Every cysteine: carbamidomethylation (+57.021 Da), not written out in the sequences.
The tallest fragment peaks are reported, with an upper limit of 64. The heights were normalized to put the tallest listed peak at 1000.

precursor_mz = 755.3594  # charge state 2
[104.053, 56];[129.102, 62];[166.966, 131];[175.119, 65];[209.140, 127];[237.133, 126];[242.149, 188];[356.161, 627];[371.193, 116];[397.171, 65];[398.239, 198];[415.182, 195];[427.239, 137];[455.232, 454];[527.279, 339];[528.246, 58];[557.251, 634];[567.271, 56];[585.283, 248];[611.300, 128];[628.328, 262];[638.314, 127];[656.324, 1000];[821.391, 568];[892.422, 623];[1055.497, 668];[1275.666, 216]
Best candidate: [Gln->pyro-Glu]-QLMVYAGESNMKR - probable, 90%
Calculated mass: 1508.7116 Da | Mass error: -4.8 ppm | Intensity explained: 44% | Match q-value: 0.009 | Organism: Pseudomonas putida | Observed mass: 1508.704 Da | Stretches of unproven order: Q1-M3, G7-K12
Annotated peaks:
[104.053, 56] [Imm-M];[129.102, 62] [unknown];[166.966, 131] [unknown];[175.119, 65] [y1+];[209.140, 127] [unknown];[237.133, 126] [unknown];[242.149, 188] [unknown];[356.161, 627] [b3+];[371.193, 116] [unknown];[397.171, 65] [unknown];[398.239, 198] [unknown];[415.182, 195] [unknown];[427.239, 137] [a4+];[455.232, 454] [b4+];[527.279, 339] [unknown];[528.246, 58] [y9++];[557.251, 634] [unknown];[567.271, 56] [unknown];[585.283, 248] [unknown];[611.300, 128] [unknown];[628.328, 262] [unknown];[638.314, 127] [unknown];[656.324, 1000] [unknown];[821.391, 568] [y7+];[892.422, 623] [y8+];[1055.497, 668] [y9+];[1275.666, 216] [unknown]

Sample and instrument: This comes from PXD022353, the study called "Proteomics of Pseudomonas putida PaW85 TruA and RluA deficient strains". This sample is of Pseudomonas putida KT2440 origin. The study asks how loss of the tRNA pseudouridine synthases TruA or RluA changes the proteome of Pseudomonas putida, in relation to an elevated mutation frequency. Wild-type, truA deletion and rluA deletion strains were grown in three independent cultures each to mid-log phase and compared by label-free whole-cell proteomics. Recorded for this sample: strain: PaW85 (KT2440 isogenic); material: whole cells; genotype: rluA deletion; medium: M9 glucose + casamino acids; time: mid-log phase. The peptides come from proteins digested with trypsin. Instrument for these spectra: LTQ Orbitrap XL.